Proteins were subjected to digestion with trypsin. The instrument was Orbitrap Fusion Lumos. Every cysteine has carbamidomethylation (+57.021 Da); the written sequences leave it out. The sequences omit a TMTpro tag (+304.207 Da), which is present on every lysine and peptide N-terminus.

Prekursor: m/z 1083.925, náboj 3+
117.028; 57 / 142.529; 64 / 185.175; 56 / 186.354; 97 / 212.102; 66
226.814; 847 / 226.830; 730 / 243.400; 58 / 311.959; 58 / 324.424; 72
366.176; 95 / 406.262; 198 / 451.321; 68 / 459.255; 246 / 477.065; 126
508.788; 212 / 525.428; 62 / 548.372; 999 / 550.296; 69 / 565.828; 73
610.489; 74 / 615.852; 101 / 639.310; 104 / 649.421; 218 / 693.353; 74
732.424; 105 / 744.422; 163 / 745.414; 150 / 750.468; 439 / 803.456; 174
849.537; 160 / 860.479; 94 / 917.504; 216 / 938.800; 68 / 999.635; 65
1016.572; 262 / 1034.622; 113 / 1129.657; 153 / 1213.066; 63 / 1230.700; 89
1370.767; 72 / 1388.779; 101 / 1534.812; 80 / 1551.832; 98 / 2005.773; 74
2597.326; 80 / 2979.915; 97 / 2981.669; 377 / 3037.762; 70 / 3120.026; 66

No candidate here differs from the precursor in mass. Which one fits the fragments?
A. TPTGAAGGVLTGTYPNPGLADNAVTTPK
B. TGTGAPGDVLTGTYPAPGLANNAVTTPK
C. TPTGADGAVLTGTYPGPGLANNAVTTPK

Selected: A, TPTGAAGGVLTGTYPNPGLADNAVTTPK.

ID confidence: 0.99
What each peak is: y1 451.32, y2 548.37, y3 649.42, y4 750.47, y5 849.54, y7 1034.62, y12++ 744.42, b1 406.26, b5 732.42, b6 803.46, b7 860.48, b8 917.50, b9 1016.57, b10 1129.66, b11 1230.70, b13 1388.78, b14 1551.83, b13-H2O 1370.77, internal PN 212.10, internal PNPG 366.18, internal PNPGLA 550.30